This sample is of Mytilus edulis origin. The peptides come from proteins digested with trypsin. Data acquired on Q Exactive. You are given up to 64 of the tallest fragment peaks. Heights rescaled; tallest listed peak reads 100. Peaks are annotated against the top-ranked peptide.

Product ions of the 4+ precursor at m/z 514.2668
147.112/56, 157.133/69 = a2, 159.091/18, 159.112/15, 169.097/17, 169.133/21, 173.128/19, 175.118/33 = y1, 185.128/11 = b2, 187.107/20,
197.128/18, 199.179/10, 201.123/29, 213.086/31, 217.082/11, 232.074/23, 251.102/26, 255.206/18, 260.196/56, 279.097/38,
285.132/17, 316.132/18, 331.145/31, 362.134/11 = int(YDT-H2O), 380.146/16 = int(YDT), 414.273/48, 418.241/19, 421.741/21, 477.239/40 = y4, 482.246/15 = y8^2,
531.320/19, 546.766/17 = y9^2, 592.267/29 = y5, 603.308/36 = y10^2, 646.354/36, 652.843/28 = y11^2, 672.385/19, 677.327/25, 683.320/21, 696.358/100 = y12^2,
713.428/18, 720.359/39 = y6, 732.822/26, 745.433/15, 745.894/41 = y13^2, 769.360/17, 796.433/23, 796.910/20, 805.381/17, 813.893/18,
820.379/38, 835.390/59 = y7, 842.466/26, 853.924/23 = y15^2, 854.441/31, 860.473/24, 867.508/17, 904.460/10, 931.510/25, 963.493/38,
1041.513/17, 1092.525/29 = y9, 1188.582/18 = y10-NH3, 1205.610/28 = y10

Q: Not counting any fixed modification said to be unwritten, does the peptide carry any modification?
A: Negative.

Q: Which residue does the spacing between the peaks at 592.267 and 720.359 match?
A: The difference is 128.092, which corresponds to lysine (K), residue mass 128.095.

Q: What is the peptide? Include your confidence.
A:
  ALYDTVSVLEKDKDSTNR | 0.99

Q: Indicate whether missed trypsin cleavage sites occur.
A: No cut occurred after K11 and K13, so the count is 2.